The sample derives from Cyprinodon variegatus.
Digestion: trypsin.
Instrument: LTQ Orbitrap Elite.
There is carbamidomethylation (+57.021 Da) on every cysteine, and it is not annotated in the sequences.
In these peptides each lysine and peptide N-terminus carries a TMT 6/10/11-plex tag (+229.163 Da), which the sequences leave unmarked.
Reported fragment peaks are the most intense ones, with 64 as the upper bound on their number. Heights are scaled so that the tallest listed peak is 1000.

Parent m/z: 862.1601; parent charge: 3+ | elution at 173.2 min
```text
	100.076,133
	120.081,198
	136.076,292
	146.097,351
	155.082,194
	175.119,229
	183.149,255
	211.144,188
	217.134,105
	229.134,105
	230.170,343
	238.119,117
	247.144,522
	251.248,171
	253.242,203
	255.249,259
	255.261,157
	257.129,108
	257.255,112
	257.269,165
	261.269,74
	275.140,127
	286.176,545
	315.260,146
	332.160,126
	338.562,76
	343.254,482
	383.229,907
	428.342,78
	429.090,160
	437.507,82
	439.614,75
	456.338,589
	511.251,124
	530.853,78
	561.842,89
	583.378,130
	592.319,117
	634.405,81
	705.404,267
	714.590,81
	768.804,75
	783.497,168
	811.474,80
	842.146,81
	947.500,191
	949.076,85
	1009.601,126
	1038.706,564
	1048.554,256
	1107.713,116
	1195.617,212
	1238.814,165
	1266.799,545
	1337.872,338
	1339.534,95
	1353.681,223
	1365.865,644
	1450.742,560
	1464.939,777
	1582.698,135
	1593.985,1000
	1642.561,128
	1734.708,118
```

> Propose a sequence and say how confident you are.
LIPQKPMVVEPFSNYPPLG
Estimated probability: 99%

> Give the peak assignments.
immonium F = 120.081 | immonium Y = 136.076 | int(IP-CO) = 183.149 | int(IP) = 211.144 | cleaved tag = 230.170 | y(3) = 286.176 | a(1) = 315.260 | int(PFS) = 332.160 | b(1) = 343.254 | y(4) = 383.229 | a(2) = 428.342 | b(2) = 456.338 | int(PQK) = 583.378 | int(PQKPM) = 811.474 | b(5) = 1038.706 | b(7) = 1266.799 | a(8) = 1337.872 | b(8) = 1365.865 | b(9) = 1464.939 | b(10) = 1593.985